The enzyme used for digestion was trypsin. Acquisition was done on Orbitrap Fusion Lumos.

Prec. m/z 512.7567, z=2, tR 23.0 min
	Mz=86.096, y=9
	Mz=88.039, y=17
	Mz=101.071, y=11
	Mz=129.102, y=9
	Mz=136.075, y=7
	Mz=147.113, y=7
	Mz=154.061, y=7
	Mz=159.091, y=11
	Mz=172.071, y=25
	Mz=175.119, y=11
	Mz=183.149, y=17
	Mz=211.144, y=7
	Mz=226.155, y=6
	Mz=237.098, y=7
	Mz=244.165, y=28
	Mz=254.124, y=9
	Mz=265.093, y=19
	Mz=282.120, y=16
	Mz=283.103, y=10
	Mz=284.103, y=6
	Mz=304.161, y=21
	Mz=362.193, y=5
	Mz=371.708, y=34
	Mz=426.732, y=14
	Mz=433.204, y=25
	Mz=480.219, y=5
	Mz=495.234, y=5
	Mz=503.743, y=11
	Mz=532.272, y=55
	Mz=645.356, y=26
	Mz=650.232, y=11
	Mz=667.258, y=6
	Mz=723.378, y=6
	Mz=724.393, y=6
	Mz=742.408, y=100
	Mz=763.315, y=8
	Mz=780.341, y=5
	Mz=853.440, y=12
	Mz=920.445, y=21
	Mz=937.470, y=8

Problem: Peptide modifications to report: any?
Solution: Yes. The peptide carries the following: ammonia loss on Q3.

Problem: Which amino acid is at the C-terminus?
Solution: Arginine, written R.

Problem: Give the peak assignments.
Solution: 742.408: y6 | 532.272: y4 | 371.708: y6^2 | 645.356: y5 | 433.204: y3 | 172.071: b2 | 304.161: y2 | 265.093: b3-H2O | 183.149: int PI-CO | 853.440: y7 | 175.119: y1 | 283.103: b3 | 86.096: immonium L/I | 211.144: int PI | 154.061: b2-H2O | 724.393: y6-H2O

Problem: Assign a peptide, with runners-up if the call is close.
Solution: NGQ[-17.0265]PIVEER
Assignment confidence: 85%
Other possibilities: something unlisted (15%)

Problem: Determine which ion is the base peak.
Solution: That's y6 at m/z 742.408, in other words the last 6 residues (PIVEER), charge 1+.

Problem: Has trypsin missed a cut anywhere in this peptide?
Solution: Count: 0.

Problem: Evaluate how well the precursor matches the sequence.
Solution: The theoretical m/z is 512.7565, which gives an error of +0.3 ppm.

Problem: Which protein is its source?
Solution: TonB-dependent receptor plug domain protein/RagA protein (PIOMA14_I_1589, A0A0S3UKS1), residues 897 to 905; it is shared, with other genes numbering 13.